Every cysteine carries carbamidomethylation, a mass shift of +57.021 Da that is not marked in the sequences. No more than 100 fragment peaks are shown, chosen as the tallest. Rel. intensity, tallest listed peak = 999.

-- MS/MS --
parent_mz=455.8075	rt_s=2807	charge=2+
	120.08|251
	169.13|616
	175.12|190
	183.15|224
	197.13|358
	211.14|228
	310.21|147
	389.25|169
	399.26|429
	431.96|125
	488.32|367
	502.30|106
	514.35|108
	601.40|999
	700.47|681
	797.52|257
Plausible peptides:
1) LPVLVTLR (confidence 0.99)
Mods: none; Molecular formula: C43H79N11O10; Calculated mass: 909.6011 Da; Bonds covered: 6 of 7; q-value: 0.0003; Species: Caenorhabditis elegans; Measured neutral mass: 909.600 Da; Residues the ladder does not order: T6-L7
Fragment annotation:
169.13  internal PV-28
175.12  y1
183.15  a2
197.13  internal PV
211.14  b2
310.21  b3
389.25  y3
399.26  y7^2
488.32  y4
601.40  y5
700.47  y6
797.52  y7

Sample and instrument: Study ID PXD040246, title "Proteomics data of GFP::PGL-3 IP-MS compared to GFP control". This sample is of Caenorhabditis elegans origin. Embryo extracts incubated with GFP-Trap beads, washed, boiled in SDS buffer, SDS-PAGE and in-gel digestion; nanoLC (C18, 73-min gradient) on Orbitrap Exploris 480 with FAIMS Pro (CV -45/-65), DDA, label-free quantification. Protease: trypsin. The spectra come from Orbitrap Exploris 480, and fragmentation was by HCD.